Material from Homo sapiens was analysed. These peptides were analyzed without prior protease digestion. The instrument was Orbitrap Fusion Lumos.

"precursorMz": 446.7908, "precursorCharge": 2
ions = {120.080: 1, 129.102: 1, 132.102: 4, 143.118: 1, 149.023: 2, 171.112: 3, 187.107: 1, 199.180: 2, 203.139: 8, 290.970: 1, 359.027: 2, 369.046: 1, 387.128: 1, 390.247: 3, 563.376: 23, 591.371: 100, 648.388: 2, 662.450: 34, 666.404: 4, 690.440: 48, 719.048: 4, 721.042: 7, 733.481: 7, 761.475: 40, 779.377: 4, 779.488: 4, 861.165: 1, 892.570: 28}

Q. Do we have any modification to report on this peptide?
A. No, nothing to report.

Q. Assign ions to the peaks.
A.
y1 +L	132.102
y2 +A	203.139
y6	666.404
y7 +L	779.488
y7^2+	390.247
b5	591.371
b6 +V	690.440
b7 +A	761.475
a2	199.180
a5	563.376
a7	733.481
prec	892.570
internal-VA-28	143.118
internal-VA	171.112

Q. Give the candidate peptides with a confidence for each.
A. LLRAHVAL
Probability correct: 99%
Lower-ranked matches: nothing close

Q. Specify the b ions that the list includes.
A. b5, b6 and b7.

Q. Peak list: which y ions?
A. y1, y2, y6 and y7.